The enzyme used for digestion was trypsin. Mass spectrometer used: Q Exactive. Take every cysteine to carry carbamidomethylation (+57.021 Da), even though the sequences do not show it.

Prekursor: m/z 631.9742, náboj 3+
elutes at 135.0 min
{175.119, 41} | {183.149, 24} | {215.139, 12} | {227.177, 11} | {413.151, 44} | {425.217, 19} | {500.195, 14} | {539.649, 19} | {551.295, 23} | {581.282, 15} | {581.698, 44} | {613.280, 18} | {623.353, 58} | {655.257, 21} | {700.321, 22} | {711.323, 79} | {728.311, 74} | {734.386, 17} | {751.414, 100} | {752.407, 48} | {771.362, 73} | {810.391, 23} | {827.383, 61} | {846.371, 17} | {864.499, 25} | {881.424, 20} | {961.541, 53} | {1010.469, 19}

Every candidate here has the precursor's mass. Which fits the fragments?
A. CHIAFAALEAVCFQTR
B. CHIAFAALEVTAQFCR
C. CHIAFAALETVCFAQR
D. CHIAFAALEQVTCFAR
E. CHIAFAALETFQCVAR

A, peptide CHIAFAALEAVCFQTR. Number of matched b and y ions: 8 for A, 5 for B, 5 for C, 5 for D and 5 for E.

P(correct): 99%
Fragment annotation: 711.323 (y5) | 771.362 (b7) | 175.119 (y1) | 551.295 (y4) | 810.391 (y6) | 700.321 (b6) | 881.424 (y7) | 1010.469 (y8)